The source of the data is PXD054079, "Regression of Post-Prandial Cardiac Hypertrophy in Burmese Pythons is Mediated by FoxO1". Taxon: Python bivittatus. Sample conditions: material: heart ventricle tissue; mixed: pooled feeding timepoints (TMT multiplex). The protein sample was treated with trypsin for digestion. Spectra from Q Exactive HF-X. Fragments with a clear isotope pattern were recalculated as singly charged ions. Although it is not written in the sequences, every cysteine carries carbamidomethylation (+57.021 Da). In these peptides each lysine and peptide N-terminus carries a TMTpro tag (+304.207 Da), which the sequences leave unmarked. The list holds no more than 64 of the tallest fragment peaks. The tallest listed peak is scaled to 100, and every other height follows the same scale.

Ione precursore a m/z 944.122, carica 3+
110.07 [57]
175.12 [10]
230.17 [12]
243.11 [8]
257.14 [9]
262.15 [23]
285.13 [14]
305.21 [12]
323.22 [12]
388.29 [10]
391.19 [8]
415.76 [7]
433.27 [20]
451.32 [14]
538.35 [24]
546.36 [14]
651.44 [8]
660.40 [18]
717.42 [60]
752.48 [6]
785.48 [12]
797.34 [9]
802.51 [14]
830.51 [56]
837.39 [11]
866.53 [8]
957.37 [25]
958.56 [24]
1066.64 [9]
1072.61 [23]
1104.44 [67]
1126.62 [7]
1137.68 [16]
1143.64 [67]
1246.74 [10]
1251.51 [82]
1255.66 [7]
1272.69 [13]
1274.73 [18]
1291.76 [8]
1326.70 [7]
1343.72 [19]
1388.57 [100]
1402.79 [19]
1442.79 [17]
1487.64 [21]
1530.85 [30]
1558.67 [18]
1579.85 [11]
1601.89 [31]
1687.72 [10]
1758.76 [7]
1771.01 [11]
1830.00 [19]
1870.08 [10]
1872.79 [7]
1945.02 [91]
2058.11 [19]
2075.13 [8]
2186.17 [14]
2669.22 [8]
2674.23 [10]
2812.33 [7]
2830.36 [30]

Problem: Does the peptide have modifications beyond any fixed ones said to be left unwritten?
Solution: No, none to report.

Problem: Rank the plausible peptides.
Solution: QLNGIQNAEAVHFFCNYEESR
Estimated probability: 99%

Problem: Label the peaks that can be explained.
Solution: 175.12 -> y1; 262.15 -> y2; 391.19 -> y3; 797.34 -> y6; 957.37 -> y7; 1104.44 -> y8; 1251.51 -> y9; 1388.57 -> y10; 1487.64 -> y11; 1558.67 -> y12; 1687.72 -> y13; 1758.76 -> y14; 1872.79 -> y15; 433.27 -> b1; 546.36 -> b2; 660.40 -> b3; 717.42 -> b4; 830.51 -> b5; 958.56 -> b6; 1072.61 -> b7; 1143.64 -> b8; 1272.69 -> b9; 1343.72 -> b10; 1442.79 -> b11; 1579.85 -> b12; 1126.62 -> b8-NH3; 1255.66 -> b9-NH3; 1326.70 -> b10-NH3; 802.51 -> a5; 2830.36 -> precursor; 243.11 -> internal-QN; 257.14 -> internal-HF-CO; 285.13 -> internal-HF; 110.07 -> Imm-H; 305.21 -> whole tag

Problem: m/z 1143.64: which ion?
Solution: The peak at m/z 1143.64 is b8: the first 8 residues (QLNGIQNA), charge 1+.

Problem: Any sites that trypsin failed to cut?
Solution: None.